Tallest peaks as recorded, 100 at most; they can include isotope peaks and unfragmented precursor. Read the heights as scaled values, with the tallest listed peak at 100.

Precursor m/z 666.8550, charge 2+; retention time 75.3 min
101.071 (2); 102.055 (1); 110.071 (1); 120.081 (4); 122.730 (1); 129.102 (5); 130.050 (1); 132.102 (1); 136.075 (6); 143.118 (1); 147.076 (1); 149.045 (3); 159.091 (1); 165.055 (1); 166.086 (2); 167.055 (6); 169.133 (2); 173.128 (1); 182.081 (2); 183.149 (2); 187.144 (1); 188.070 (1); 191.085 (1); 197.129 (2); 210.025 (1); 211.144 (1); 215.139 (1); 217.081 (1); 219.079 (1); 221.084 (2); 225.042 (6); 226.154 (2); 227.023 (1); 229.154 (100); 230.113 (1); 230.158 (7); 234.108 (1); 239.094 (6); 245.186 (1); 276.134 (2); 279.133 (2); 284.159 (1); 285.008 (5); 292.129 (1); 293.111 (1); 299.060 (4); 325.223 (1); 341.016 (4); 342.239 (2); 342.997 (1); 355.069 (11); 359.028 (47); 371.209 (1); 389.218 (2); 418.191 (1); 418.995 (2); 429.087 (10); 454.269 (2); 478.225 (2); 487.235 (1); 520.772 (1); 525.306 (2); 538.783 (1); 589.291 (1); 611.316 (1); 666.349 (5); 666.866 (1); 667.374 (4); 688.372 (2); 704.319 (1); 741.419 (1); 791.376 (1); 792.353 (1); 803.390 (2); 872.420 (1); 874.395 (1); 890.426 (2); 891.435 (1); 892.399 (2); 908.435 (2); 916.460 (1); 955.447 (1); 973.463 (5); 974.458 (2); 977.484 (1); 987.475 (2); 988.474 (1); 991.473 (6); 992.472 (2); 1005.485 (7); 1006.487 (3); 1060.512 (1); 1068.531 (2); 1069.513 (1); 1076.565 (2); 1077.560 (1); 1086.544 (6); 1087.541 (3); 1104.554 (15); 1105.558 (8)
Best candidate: VPKEAYDSTLPL (firm)
Modified residues: none
Calculated monoisotopic mass: 1331.6973 Da
Error: -1.4 ppm
Cleavages seen: 10 of 11
Protein's organism: Homo sapiens
Precursor neutral mass: 1331.695 Da
Explained peaks:
y1 132.102
y2 229.154
y3 342.239
b2 197.129
b3 325.223
b4 454.269
b5 525.306
b6 688.372
b7 803.390
b8 890.426
b9 991.473
b10 1104.554
y2-H2O 211.144
b8-H2O 872.420
b9-H2O 973.463
b9-H2O^2+ 487.235
b10-H2O 1086.544
a2 169.133
a10 1076.565
int(TL-CO) 187.144
int(TL) 215.139
int(PK) 226.154
imm. E 102.055
imm. Y 136.075
y2 isotope 230.158
b8 isotope 891.435
b9-H2O isotope 974.458
b9 isotope 992.472
a10 isotope 1077.560
b10-H2O isotope 1087.541
b10 isotope 1105.558

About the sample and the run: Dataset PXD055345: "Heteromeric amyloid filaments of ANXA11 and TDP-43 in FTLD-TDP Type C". Taxonomy: Homo sapiens. Recorded for this sample: material: prefrontal cortex, sarkosyl-insoluble filament extract; clinical group: FTLD-TDP type C; extract: sarkosyl-insoluble, chymotrypsin digest; fraction: 2. Protease used: chymotrypsin. MS instrument: Q Exactive Plus | fragmentation: HCD.